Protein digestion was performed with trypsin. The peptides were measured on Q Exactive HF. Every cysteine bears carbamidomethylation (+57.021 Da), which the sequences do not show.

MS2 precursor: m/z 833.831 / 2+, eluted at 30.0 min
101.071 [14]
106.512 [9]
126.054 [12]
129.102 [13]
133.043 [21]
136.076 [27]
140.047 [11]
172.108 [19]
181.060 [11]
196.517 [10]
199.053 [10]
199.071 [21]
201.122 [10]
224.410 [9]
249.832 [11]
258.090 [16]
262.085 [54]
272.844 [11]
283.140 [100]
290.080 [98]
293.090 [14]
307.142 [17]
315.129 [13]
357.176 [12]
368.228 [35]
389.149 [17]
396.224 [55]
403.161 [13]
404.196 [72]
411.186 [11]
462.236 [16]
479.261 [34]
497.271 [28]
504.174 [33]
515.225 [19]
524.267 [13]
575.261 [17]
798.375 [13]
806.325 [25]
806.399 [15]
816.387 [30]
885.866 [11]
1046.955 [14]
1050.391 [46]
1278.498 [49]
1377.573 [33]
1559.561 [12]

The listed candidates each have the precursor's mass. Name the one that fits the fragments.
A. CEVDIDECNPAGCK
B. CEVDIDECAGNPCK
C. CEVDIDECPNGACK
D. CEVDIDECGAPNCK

CEVDIDECAGNPCK, labeled B.

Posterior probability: 0.99
Fragment ions:
m/z 307.142: y2+
m/z 404.196: y3+
m/z 575.261: y5+
m/z 806.325: y7+
m/z 1050.391: y9+
m/z 1278.498: y11+
m/z 1377.573: y12+
m/z 290.080: b2+
m/z 389.149: b3+
m/z 504.174: b4+
m/z 129.102: y1-H2O+
m/z 133.043: a1+
m/z 262.085: a2+
m/z 258.090: internal PC